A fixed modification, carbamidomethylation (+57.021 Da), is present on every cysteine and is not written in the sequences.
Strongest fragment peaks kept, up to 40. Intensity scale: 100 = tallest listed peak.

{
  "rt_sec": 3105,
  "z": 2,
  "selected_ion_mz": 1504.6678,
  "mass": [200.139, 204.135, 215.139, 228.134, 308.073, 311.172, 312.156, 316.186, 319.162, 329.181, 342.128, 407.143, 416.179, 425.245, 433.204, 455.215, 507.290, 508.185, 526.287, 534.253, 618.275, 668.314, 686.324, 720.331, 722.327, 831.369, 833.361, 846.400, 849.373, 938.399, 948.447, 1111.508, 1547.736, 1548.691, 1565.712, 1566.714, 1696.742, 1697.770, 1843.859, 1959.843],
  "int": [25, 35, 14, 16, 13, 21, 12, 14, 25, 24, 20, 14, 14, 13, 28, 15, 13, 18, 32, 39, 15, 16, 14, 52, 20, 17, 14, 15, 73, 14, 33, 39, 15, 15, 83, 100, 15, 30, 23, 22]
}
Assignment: QVTLTCM(+15.99)VTDFMPEDIYVEWTNN(+0.98)GK - 95%
Modified residues: oxidation on M7 and deamidation on N23
Elemental formula: C131H198N30O45S3
Monoisotopic mass: 3007.3289 Da
Explained intensity: 81%
Backbone bonds with an ion: 12 of 24
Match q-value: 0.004
What each peak is: {"y_2": 204.135, "y_3": 319.162, "y_4": 433.204, "y_5": 534.253, "y_6": 720.331, "y_7": 849.373, "y_8": 948.447, "y_9": 1111.508, "y_13": 1565.712, "y_14": 1696.742, "b_2": 228.134, "b_3": 329.181, "y_4-NH3": 416.179, "y_7-H2O": 831.369, "y_13-NH3": 1548.691, "b_3-H2O": 311.172, "b_3-NH3": 312.156, "b_5-NH3": 526.287, "b_6-NH3": 686.324, "b_7-NH3": 833.361, "a_2": 200.139, "internal-TL": 215.139, "internal-CM(+15.99)": 308.073, "internal-TLT": 316.186, "internal-PED": 342.128, "internal-CM(+15.99)V": 407.143, "internal-PEDI": 455.215, "internal-PEDIY": 618.275, "y_13 iso1": 1566.714}

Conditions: The sample derives from Rattus norvegicus. Digestion: trypsin. MS used: LTQ Orbitrap Elite.